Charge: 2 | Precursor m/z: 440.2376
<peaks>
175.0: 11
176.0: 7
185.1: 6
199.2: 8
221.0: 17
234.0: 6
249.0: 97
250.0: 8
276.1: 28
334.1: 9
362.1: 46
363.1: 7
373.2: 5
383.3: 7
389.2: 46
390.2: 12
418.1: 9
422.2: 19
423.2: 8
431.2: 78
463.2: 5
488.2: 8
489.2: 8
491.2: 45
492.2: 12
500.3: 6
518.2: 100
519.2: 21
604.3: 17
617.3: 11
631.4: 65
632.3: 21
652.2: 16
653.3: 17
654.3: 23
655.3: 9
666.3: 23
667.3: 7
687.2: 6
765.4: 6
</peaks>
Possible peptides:
#1 [-17.0265]-QHIELTR 99%
Formula: C38H62N12O12; Theoretical neutral mass: 878.4610 Da; Error: -0.4 ppm; Intensity explained: 76%; From protein: Tryptophan--tRNA ligase (trpS, A0A7V9Z6J0); Order not fixed by the main ion series: Q1-H2
Peaks accounted for: 175.0 -> y1; 221.0 -> a2; 249.0 -> b2; 276.1 -> y2; 334.1 -> a3; 362.1 -> b3; 363.1 -> b3 iso1; 389.2 -> y3; 390.2 -> y3 iso1; 431.2 -> prec-H2O 2+; 463.2 -> a4; 491.2 -> b4; 492.2 -> b4 iso1; 500.3 -> y4-H2O; 518.2 -> y4; 519.2 -> y4 iso1; 604.3 -> b5; 631.4 -> y5; 632.3 -> y5 iso1; 687.2 -> b6-H2O

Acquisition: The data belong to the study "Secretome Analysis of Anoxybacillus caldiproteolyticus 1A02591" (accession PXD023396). Organism: Thermaerobacillus caldiproteolyticus. The sample: strain: 1A02591; material: culture supernatant (secretome); medium: casein medium (0.3% casein, 0.2% yeast extract, artificial seawater, pH 7.5); time: 12 h growth at 55°C; extract: TCA/acetone precipitated proteins, trypsin digest; genome: JAEILW000000000. The digestion used trypsin. Instrument: LTQ Orbitrap Elite, CID. Fragment m/z values are accurate only to about 0.5.